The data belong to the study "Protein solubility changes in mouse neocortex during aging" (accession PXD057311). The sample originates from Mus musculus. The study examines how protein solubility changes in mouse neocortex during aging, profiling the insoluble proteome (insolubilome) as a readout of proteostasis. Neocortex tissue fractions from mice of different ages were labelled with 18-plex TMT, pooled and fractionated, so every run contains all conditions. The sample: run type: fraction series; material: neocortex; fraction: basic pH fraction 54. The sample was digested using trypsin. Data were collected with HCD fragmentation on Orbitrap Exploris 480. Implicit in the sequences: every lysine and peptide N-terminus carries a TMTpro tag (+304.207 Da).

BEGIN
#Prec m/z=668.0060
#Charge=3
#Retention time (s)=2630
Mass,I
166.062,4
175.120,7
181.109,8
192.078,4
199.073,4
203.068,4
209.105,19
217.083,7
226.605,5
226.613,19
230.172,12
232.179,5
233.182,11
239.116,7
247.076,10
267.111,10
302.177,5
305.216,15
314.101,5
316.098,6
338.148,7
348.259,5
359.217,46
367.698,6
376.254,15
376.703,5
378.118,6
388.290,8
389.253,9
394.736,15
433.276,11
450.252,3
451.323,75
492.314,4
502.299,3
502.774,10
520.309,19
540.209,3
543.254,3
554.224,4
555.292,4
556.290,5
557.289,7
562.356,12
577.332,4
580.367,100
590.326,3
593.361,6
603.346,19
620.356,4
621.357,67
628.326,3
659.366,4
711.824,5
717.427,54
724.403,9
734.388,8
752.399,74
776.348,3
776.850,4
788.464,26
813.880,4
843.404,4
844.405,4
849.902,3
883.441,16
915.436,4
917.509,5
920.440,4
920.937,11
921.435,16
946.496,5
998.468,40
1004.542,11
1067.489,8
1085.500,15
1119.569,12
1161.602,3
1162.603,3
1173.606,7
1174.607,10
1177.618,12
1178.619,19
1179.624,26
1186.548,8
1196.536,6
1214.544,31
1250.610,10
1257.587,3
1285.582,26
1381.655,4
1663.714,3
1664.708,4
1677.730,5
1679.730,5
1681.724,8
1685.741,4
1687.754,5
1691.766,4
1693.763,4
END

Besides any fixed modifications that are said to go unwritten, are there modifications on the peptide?
No, there is none to report.

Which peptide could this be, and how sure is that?
AGSTMMDSEAHEK
Probability: 99%
Not ruled out: none close

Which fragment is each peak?
181.109 int AH-CO | 199.073 int SE-H2O | 203.068 int DS | 209.105 int AH | 217.083 int SE | 239.116 int HE-CO | 247.076 int MD | 267.111 int HE | 305.216 intact tag | 338.148 int EAH | 348.259 a1 | 359.217 y3++ | 376.254 b1 | 378.118 int MMD | 394.736 y4++ | 433.276 b2 | 450.252 y5-H2O++ | 451.323 y1 | 492.314 a3 | 502.299 b3-H2O | 502.774 y6++ | 520.309 b3 | 562.356 y2-H2O | 580.367 y2 | 593.361 a4 | 603.346 b4-H2O | 621.357 b4 | 711.824 b11++ | 717.427 y3 | 724.403 a5 | 734.388 b5-H2O | 752.399 b5 | 776.348 b12++ | 776.850 y11-NH3++ | 788.464 y4 | 813.880 y12++ | 883.441 b6 | 917.509 y5 | 998.468 b7 | 1004.542 y6 | 1067.489 b8-H2O | 1085.500 b8 | 1119.569 y7 | 1186.548 a9 | 1196.536 b9-H2O | 1214.544 b9 | 1250.610 y8 | 1257.587 a10 | 1285.582 b10 | 1381.655 y9

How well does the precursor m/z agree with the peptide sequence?
The computed m/z is 668.0004; the error is therefore +8.4 ppm.

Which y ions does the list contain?
y1, y2, y3, y4, y5, y6, y7, y8, y9 and y12.

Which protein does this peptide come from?
Mitochondrial nicotinamide adenine dinucleotide transporter SLC25A51 (Slc25a51, A2AKW0), residues 14 to 26.

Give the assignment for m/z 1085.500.
Identity of m/z 1085.500: b8 - the first 8 residues (AGSTMMDS), charge 1+.